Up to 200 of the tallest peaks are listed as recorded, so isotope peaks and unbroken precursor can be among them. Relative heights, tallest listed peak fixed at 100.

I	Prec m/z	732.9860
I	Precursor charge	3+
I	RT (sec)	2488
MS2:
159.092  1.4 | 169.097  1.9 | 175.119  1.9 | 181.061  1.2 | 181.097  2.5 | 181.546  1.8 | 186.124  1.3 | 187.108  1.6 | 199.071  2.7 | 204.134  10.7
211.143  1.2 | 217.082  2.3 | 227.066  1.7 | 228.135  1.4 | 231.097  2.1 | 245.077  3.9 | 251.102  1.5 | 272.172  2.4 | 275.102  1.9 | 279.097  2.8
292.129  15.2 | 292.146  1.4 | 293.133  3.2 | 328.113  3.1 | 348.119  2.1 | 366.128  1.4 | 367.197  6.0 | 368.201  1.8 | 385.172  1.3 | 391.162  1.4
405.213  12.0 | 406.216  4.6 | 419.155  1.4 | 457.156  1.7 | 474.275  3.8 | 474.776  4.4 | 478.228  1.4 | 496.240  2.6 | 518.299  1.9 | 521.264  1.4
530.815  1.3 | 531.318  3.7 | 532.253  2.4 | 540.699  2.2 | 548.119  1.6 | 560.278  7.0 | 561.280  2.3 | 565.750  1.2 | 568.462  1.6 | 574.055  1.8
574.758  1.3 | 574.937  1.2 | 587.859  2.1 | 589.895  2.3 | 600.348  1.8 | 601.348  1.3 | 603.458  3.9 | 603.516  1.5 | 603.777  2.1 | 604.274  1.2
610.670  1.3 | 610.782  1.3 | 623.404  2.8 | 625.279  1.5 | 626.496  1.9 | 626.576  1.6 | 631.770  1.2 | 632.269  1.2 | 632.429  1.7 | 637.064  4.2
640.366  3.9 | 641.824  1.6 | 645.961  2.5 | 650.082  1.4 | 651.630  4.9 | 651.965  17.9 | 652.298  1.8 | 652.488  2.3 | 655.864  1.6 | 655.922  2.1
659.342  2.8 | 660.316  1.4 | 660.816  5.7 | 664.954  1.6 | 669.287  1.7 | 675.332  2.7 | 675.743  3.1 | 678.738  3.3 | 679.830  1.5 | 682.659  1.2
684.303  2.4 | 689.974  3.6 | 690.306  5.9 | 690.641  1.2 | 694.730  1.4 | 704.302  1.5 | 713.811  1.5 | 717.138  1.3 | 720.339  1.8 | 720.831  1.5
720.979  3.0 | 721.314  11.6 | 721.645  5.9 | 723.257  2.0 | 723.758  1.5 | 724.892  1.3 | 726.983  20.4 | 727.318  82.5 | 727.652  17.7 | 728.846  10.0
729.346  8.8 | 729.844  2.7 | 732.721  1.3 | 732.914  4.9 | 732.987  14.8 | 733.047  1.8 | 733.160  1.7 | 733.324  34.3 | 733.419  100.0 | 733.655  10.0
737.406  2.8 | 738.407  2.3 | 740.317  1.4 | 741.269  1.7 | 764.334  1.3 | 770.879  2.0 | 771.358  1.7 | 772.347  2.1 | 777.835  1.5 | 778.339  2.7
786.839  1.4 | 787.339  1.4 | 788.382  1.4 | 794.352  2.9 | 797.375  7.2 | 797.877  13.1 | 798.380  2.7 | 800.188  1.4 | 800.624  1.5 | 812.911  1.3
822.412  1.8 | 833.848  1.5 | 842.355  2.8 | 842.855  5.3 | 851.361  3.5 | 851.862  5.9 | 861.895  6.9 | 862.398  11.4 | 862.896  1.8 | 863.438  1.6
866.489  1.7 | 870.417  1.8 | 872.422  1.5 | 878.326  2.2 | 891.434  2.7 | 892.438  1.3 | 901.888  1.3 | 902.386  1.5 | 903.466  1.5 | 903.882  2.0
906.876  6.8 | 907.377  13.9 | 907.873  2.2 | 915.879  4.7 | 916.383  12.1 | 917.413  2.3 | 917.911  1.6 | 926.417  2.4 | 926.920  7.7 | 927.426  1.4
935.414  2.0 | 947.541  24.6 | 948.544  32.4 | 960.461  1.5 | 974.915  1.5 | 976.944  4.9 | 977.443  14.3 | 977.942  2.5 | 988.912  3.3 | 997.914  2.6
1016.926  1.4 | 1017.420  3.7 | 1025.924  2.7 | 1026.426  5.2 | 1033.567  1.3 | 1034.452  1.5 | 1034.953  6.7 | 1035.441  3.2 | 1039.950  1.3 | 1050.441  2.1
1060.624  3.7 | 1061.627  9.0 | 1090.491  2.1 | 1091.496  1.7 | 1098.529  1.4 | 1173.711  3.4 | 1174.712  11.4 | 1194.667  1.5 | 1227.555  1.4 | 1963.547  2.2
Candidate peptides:
1. EDTEEHHLRDYFEEYGK - 99%
PTMs: none
Intensity explained: 42%
Cleavages seen: 16 of 16
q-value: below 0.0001
Neutral mass: 2195.936 Da
Residues the ladder does not order: none
Identified fragments: {"186.124": "y2-18", "187.108": "y2-17", "204.134": "y2", "217.082": "a2", "227.066": "b2-18", "245.077": "b2", "328.113": "b3-18", "367.197": "y3", "368.201": "y3 iso1", "457.156": "b4-18", "478.228": "y4-18", "496.240": "y4", "565.750": "b9-17^2", "603.777": "y9^2", "604.274": "y9^2 iso1", "625.279": "y5", "631.770": "b10^2", "632.269": "b10^2 iso1", "651.630": "y15^3", "660.316": "y10^2", "689.974": "y16^3", "690.306": "y16^3 iso1", "690.641": "y16^3 iso2", "704.302": "b11-18^2", "720.339": "y11-17^2", "723.257": "b6-18", "726.983": "precursor-18^3", "727.318": "precursor-17^3", "727.652": "precursor-17^3 iso1", "728.846": "y11^2", "729.346": "y11^2 iso1", "729.844": "y11^2 iso2", "732.987": "precursor^3", "733.324": "precursor^3 iso1", "733.655": "precursor^3 iso2", "741.269": "b6", "772.347": "y6", "777.835": "b12-18^2", "778.339": "b12-18^2 iso1", "786.839": "b12^2", "787.339": "b12^2 iso1", "797.375": "y12^2", "797.877": "y12^2 iso1", "798.380": "y12^2 iso2", "842.355": "b13-18^2", "842.855": "b13-18^2 iso1", "851.361": "b13^2", "851.862": "b13^2 iso1", "861.895": "y13^2", "862.398": "y13^2 iso1", "862.896": "y13^2 iso2", "878.326": "b7", "906.876": "b14-18^2", "907.377": "b14-18^2 iso1", "907.873": "b14-18^2 iso2", "915.879": "b14^2", "926.417": "y14^2", "935.414": "y7", "976.944": "y15^2", "1016.926": "b16-18^2", "1025.924": "b16^2", "1026.426": "b16^2 iso1", "1034.452": "y16^2", "1050.441": "y8"}

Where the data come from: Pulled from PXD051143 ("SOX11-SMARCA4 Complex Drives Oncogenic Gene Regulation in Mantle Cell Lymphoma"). The sample material stems from Homo sapiens. Sample conditions: strain: JVM2; material: nuclear protein extract; genotype: BioID2-SOX11 fusion; treatment: doxycycline 0.1 ug/mL and biotin 50 uM; time: 24 h; extract: streptavidin pull-down of biotinylated proteins. Proteins were digested with trypsin. MS/MS on Orbitrap Fusion Lumos, fragmentation by HCD.